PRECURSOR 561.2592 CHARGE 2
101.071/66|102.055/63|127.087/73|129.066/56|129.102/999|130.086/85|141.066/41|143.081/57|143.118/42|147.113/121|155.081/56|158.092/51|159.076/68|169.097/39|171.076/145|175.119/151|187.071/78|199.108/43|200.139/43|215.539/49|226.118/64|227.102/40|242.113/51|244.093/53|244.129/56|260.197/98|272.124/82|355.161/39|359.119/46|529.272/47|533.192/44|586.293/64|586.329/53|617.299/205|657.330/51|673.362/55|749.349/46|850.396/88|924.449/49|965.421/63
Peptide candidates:
#1 [Carbamidomethyl]-VDTMDQDIK	fairly high, 85%
Mods: carbamidomethylation on the N-terminus; Elemental formula: C45H76N12O19S; Calculated mass: 1120.5070 Da; Matched intensity: 51%; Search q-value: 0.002; Source protein: Keratin, type II cytoskeletal 71 (Krt71, Q9R0H5); Residues: 256-264; Species: Mus musculus; Stretches of unproven order: M4-D7
Marked peaks:
101.071/66 (immonium Q)|102.055/63 (?)|127.087/73 (?)|129.066/56 (?)|129.102/999 (a1)|130.086/85 (y1-NH3)|141.066/41 (?)|143.081/57 (?)|143.118/42 (?)|147.113/121 (y1)|155.081/56 (?)|158.092/51 (?)|159.076/68 (?)|169.097/39 (?)|171.076/145 (?)|175.119/151 (?)|187.071/78 (?)|199.108/43 (?)|200.139/43 (?)|215.539/49 (?)|226.118/64 (?)|227.102/40 (?)|242.113/51 (?)|244.093/53 (internal DQ)|244.129/56 (a2)|260.197/98 (y2)|272.124/82 (b2)|355.161/39 (b3-H2O)|359.119/46 (internal DQD)|529.272/47 (?)|533.192/44 (?)|586.293/64 (?)|586.329/53 (?)|617.299/205 (?)|657.330/51 (?)|673.362/55 (?)|749.349/46 (y6)|850.396/88 (y7)|924.449/49 (?)|965.421/63 (y8)

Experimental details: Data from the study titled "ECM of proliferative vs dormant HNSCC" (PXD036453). The study's record names Homo sapiens and Mus musculus. Peptides were generated by digestion with trypsin. Instrument: LTQ Orbitrap Velos.